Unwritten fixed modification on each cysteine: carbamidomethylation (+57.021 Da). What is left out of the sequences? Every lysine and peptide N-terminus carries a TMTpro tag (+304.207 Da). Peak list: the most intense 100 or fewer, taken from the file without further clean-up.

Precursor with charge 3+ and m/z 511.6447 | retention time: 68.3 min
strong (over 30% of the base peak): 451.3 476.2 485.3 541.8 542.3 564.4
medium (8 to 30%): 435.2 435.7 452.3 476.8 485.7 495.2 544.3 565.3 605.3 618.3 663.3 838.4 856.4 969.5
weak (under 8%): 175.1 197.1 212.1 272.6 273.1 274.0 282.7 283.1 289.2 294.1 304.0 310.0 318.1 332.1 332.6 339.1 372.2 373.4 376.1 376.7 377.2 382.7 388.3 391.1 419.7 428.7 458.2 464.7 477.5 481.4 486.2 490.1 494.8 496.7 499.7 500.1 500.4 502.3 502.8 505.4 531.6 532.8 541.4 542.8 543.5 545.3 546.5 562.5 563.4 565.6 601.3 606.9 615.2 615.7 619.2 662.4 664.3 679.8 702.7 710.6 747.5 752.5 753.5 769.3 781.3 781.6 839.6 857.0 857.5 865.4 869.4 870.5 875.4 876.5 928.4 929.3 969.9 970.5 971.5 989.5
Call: YTEASLIK - 90%
Modifications: only the fixed ones | Matched intensity: 52% | From protein: DNA topoisomerase 1 (topA, A0A291QD26) | Protein positions: 503-510 | Organism: Streptomyces formicae | Order not shown by the fragments: Y1-S5
What each peak is: 451.3 is y1 +K | 564.4 is y2 +I | 856.4 is b5 | 969.5 is b6 +L | 485.3 is b6++ | 541.8 is b7++ +I | 838.4 is b5-H2O | 476.2 is b6-H2O++ | 541.4 is a2 | 452.3 is y1 iso1 | 565.3 is y2 iso1

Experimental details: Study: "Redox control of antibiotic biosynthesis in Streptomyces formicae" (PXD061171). The sample was obtained from Streptomyces formicae. The sample: material: whole-cell biomass; medium: SFM agar; time: 5 days growth. The digest was prepared with trypsin. Acquisition: CID on Orbitrap Eclipse. Fragments were measured at unit resolution, so match them within 0.5 m/z.